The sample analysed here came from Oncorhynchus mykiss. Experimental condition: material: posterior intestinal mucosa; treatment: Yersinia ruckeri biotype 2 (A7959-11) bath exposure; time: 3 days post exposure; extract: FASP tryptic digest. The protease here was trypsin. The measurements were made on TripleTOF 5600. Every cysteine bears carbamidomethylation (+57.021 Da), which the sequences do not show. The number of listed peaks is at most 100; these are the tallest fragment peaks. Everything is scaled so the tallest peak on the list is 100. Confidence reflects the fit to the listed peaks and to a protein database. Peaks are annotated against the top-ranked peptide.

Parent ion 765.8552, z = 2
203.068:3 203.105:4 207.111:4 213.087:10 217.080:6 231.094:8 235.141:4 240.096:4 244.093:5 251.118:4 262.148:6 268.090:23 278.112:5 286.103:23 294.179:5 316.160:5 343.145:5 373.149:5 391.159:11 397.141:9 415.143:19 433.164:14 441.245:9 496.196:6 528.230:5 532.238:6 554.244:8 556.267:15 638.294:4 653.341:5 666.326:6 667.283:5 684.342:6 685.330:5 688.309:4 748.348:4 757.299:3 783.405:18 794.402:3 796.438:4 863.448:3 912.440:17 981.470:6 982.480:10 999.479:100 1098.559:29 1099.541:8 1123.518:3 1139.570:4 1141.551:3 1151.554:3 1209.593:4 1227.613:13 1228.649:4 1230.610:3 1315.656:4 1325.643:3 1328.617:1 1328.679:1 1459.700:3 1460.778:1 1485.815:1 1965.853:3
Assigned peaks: [(203.068, "b2"), (244.093, "internal-QD"), (286.103, "b3-18"), (294.179, "y2"), (391.159, "internal-QDF"), (415.143, "b4-18"), (433.164, "b4"), (441.245, "y3"), (556.267, "y4"), (666.326, "y5-18"), (684.342, "y5"), (783.405, "y6"), (912.440, "y7"), (981.470, "y8-18"), (999.479, "y8"), (1098.559, "y9"), (1209.593, "y10-18"), (1227.613, "y10"), (1328.617, "y11")]
Matches:
1. DSTEVSEVQDFFK | very high
Modifications: none
Chemical formula: C67H99N15O26
Calculated mass: 1529.6886 Da
Intensity explained: 58%
Backbone bonds with an ion: 10 of 12